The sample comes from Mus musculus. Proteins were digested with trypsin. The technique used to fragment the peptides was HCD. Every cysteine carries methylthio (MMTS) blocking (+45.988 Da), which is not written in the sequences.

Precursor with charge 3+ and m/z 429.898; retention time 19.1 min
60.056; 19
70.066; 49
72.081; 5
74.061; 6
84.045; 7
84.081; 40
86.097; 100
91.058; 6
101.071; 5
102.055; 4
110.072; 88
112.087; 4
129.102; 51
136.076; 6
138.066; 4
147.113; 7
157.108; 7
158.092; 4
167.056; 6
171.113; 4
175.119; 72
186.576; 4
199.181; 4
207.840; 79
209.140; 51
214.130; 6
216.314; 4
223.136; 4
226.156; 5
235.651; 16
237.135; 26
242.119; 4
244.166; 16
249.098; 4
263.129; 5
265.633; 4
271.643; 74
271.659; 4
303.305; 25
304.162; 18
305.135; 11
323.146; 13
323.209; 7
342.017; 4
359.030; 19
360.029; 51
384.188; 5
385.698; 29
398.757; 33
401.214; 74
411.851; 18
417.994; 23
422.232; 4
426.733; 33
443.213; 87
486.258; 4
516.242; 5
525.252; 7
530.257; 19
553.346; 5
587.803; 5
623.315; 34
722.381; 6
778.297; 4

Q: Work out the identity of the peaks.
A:
  175.12 y(1) +R
  304.16 y(2) +E
  530.26 y(4) +PE
  265.63 y(4)^2
  426.73 y(7)^2 +PPK
  587.80 y(10)^2 +GQH
  171.11 b(2) +LG
  157.11 y(1)-H2O
  158.09 y(1)-NH3
  486.26 y(8)-H2O^2
  323.15 int. GQH
  323.21 int. PPK
  70.07 P immonium
  84.05 E-H2O immonium
  84.08 K-NH3 immonium
  86.10 L/I immonium
  101.07 Q immonium
  102.06 E immonium
  110.07 H immonium
  112.09 R-NH3 immonium

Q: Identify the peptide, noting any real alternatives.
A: LGQHPPKPEER (95%)

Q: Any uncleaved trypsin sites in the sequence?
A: No site was missed.

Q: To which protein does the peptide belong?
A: Bromodomain PHD finger transcription factor (Bptf, A2A654), residues 1488 to 1498.

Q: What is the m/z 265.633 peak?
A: The peak at m/z 265.633 comes from y(4)^2, that is, the last 4 residues (PEER), charge 2+.

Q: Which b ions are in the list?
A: b2.